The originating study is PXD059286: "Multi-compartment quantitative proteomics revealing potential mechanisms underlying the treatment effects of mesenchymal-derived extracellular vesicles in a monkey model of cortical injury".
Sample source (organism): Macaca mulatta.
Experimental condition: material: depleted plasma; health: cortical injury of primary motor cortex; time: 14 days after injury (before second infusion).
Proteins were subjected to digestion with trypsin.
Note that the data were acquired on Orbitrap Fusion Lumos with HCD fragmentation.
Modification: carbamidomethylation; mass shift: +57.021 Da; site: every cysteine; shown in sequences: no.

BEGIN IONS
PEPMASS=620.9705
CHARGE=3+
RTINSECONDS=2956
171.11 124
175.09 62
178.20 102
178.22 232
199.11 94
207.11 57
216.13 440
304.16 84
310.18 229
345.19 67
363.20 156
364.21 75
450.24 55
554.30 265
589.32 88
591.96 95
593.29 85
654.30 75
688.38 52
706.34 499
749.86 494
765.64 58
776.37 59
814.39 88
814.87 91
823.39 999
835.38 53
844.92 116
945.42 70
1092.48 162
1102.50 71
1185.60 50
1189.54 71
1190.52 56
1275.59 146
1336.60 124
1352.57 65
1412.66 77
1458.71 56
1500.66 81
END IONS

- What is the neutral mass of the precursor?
  1859.890 Da = 3 × (m/z − 1.00728).

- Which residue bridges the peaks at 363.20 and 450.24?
  Observed 87.04, residue mass 87.03, matched to serine (S).

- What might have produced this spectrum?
  SKFSPENTRMEPFYK
Confidence: very high
Could also be: none in contention

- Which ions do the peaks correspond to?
  823.39 (y13++); 706.34 (y11++); 749.86 (y12++); 216.13 (b2); 554.30 (y4); 310.18 (y2); 363.20 (b3); 591.96 (y14+++); 199.11 (b2-NH3); 814.87 (y13-NH3++); 814.39 (y6); 593.29 (y9++); 654.30 (b11++); 345.19 (b3-H2O); 776.37 (b13++); 450.24 (b4)